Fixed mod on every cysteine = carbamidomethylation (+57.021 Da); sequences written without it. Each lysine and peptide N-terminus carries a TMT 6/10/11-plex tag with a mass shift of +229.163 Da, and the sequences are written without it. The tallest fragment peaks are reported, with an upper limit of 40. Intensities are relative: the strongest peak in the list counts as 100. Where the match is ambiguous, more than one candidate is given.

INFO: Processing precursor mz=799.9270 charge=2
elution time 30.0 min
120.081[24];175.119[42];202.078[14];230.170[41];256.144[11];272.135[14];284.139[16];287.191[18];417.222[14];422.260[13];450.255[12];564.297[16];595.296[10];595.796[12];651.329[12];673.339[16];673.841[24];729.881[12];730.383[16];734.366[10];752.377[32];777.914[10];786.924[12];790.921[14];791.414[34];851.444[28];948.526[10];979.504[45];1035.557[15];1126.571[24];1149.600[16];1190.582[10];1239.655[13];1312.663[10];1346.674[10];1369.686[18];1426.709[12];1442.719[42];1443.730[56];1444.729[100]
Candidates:
1. GYNSTVQFLANR | 0.99
Formula: C68[13C]4H112N19[15N]O21
Monoisotopic mass: 1597.8415 Da
Intensity explained: 52%
Bond coverage: 10 of 11
Observed mass: 1597.839 Da
Cleavage: one end was not made by the enzyme
Peak annotations:
120.081[24] (immonium F);175.119[42] (y1);202.078[14] (?);230.170[41] (tag ion);256.144[11] (?);272.135[14] (y2-NH3);284.139[16] (?);287.191[18] (b1);417.222[14] (?);422.260[13] (a2);450.255[12] (b2);564.297[16] (b3);595.296[10] (?);595.796[12] (?);651.329[12] (b4);673.339[16] (?);673.841[24] (?);729.881[12] (?);730.383[16] (?);734.366[10] (b5-H2O);752.377[32] (b5);777.914[10] (?);786.924[12] (?);790.921[14] (p-H2O^2);791.414[34] (p-NH3^2);851.444[28] (b6);948.526[10] (y8);979.504[45] (b7);1035.557[15] (y9);1126.571[24] (b8);1149.600[16] (y10);1190.582[10] (?);1239.655[13] (b9);1312.663[10] (y11);1346.674[10] (?);1369.686[18] (?);1426.709[12] (?);1442.719[42] (?);1443.730[56] (?);1444.729[100] (?)

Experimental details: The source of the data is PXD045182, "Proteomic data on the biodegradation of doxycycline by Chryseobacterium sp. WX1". In terms of species, the sample is from Chryseobacterium sp. P567. Conditions of this sample: strain: WX1; material: cells; time: 24 h; medium: doxycycline degradation medium. Enzymatic digestion was performed using trypsin. The peptide ions were fragmented by HCD; the mass spectrometer was Orbitrap Exploris 480.